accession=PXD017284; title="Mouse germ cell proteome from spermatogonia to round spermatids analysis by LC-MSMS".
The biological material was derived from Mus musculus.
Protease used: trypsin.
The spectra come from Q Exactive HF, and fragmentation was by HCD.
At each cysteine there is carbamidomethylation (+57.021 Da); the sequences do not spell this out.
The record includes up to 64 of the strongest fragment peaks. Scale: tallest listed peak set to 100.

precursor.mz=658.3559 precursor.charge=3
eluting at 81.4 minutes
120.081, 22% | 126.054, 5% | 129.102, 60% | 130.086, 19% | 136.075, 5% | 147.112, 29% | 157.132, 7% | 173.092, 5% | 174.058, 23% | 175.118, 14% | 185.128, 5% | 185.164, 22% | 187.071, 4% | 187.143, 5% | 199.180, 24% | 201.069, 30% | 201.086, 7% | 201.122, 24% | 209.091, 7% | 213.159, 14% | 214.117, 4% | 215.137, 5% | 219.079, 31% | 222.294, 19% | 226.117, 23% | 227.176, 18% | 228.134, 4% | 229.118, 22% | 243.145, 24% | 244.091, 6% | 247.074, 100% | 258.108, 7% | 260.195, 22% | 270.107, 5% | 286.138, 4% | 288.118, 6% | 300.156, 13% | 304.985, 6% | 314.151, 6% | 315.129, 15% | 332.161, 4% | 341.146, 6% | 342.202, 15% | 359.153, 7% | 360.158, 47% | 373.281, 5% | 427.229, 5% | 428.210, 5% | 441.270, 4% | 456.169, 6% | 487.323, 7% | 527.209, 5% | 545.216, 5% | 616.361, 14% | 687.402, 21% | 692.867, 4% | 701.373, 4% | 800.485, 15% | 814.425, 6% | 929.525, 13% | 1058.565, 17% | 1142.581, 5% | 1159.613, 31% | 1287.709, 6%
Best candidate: MDILVNKTEELAENILK
Match confidence: confident, 99%
Chemical formula: C86H149N21O29S; Theoretical neutral mass: 1972.0551 Da; Matched intensity: 74%; Backbone bonds with an ion: 14 of 16; From protein: HAUS augmin-like complex subunit 2 (Haus2, Q9CQS9); Location: 173-189; Neutral mass: 1972.046 Da; Order taken from the database: M1-D2, L4-V5
Annotation: {"247.074": "b2", "129.102": "y1-18", "360.158": "b3", "219.079": "a2", "1159.613": "y10", "147.112": "y1", "243.145": "internal NK", "201.122": "internal DI-28", "199.180": "internal IL-28", "260.195": "y2", "185.164": "internal LV-28", "229.118": "internal DI", "687.402": "y6", "130.086": "y1-17", "227.176": "internal IL", "1058.565": "y9", "315.129": "internal AEN", "342.202": "internal DIL", "800.485": "y7", "213.159": "internal LV", "616.361": "y5", "929.525": "y8", "487.323": "y4", "201.086": "internal AE", "157.132": "internal LA-28", "244.091": "internal EN", "1287.709": "y11", "428.210": "internal LAEN", "185.128": "internal LA", "373.281": "y3", "187.143": "y3(2+)", "1142.581": "y10-17", "173.092": "internal AE-28", "214.117": "internal VN", "701.373": "y12(2+)", "228.134": "internal NI", "332.161": "a3", "441.270": "internal DILV", "692.867": "y12-17(2+)"}